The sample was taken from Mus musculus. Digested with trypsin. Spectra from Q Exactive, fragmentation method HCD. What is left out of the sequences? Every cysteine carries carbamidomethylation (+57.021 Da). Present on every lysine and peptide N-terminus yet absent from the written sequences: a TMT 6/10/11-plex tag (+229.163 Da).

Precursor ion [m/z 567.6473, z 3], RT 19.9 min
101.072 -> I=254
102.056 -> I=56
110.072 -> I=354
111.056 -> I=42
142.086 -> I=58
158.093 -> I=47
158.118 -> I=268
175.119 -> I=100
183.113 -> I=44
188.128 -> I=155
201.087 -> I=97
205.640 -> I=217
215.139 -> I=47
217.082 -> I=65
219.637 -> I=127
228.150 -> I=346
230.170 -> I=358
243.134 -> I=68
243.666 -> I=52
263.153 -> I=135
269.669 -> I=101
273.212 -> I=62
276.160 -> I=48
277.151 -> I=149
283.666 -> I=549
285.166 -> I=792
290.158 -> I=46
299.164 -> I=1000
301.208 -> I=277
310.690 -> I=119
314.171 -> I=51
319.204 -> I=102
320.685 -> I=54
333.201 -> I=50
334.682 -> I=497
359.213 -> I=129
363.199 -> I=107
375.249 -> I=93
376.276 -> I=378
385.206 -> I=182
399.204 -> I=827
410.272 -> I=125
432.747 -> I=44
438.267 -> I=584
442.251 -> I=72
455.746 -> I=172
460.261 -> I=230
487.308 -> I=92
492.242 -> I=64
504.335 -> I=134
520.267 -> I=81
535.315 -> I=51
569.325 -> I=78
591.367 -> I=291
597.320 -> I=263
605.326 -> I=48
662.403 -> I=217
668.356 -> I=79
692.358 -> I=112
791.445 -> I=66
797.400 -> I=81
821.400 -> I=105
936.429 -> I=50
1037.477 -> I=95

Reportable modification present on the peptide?
No, none.

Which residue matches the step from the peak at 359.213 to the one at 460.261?
A difference of 101.048 is observed; it matches threonine (T), residue mass 101.048.

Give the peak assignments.
m/z 101.072: imm Q
m/z 102.056: imm E
m/z 110.072: imm H
m/z 201.087: int AE
m/z 215.139: int EL-CO
m/z 230.170: intact tag
m/z 243.134: int EL
m/z 290.158: b3-H2O++
m/z 299.164: b3++
m/z 314.171: int AEL
m/z 334.682: b4++
m/z 359.213: b1+
m/z 376.276: y1+
m/z 399.204: b5++
m/z 442.251: b2-H2O+
m/z 455.746: b6++
m/z 460.261: b2+
m/z 487.308: y2-NH3+
m/z 504.335: y2+
m/z 520.267: b7++
m/z 569.325: a3+
m/z 591.367: y3+
m/z 597.320: b3+
m/z 662.403: y4+
m/z 668.356: b4+
m/z 791.445: y5+
m/z 797.400: b5+

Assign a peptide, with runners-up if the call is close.
ETHAELEASQK
Reliability: almost certain
Lower-ranked matches: none in contention

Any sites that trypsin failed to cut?
None.